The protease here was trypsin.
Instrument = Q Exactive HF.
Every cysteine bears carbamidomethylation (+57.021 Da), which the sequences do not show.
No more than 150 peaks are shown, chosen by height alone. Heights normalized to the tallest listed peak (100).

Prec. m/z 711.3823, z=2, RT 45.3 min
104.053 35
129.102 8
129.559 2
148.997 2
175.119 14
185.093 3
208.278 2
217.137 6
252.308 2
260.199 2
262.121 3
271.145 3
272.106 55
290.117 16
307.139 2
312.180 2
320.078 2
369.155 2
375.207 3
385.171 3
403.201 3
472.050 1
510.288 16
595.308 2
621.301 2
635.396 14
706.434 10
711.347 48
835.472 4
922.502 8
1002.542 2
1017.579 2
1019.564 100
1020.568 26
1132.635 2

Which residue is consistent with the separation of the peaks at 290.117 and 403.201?
gap=113.084; residue=leucine or isoleucine (L/I); residue mass=113.084

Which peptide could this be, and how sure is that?
GTMIPSEAPLLHR
Certainty: 0.99

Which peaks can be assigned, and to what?
imm M = 104.053; y1 = 175.119; internal PS = 185.093; a3 = 262.121; b3-H2O = 272.106; b3 = 290.117; y2 = 312.180; a4 = 375.207; internal PSEA = 385.171; b4 = 403.201; y9(2+) = 510.288; internal PSEAPL = 595.308; y5 = 635.396; y6 = 706.434; y7 = 835.472; y8 = 922.502; y9-NH3 = 1002.542; y9 = 1019.564; y9 isotope = 1020.568; y10 = 1132.635